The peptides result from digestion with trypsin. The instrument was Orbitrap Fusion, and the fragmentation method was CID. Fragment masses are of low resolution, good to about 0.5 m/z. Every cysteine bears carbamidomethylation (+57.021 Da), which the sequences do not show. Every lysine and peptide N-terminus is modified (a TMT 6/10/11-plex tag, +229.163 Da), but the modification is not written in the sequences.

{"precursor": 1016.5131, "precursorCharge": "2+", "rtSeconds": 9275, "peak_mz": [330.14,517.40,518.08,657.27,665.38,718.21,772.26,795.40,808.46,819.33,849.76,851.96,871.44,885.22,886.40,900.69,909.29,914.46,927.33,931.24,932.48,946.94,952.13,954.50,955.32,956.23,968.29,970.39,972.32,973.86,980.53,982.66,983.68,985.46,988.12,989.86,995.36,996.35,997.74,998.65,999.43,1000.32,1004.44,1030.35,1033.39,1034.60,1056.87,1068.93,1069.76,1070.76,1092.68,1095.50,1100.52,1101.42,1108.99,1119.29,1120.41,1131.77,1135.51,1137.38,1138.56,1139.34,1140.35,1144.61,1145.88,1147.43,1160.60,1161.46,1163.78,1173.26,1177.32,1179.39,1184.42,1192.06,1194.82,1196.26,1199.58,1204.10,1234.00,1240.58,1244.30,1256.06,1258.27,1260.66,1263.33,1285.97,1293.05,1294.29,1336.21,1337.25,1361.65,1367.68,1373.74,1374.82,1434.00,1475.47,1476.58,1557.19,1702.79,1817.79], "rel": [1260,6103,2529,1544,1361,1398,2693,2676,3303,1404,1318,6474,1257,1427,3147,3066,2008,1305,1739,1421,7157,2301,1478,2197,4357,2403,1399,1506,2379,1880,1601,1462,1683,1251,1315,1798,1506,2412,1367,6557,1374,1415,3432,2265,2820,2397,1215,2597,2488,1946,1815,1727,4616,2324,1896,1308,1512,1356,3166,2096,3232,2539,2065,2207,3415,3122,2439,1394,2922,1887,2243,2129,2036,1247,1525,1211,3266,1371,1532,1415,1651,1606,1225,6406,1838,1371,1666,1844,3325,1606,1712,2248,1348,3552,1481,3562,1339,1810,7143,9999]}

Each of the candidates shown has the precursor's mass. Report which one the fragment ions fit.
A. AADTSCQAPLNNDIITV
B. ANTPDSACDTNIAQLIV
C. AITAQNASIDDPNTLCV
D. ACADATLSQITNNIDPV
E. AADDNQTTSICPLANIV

Candidate D. Matched b and y ions by option: 5 for A, 3 for B, 1 for C, 13 for D and 0 for E.

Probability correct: 0.99
Ions assigned:
m/z 330.14: y3
m/z 718.21: b5
m/z 772.26: y7
m/z 819.33: b6
m/z 885.22: y8
m/z 914.46: b7-H2O
m/z 932.48: b7
m/z 1100.52: y10
m/z 1101.42: y10 isotope
m/z 1147.43: b9
m/z 1260.66: b10
m/z 1361.65: b11
m/z 1367.68: y13-H2O
m/z 1475.47: b12
m/z 1476.58: b12 isotope
m/z 1702.79: b14
m/z 1817.79: b15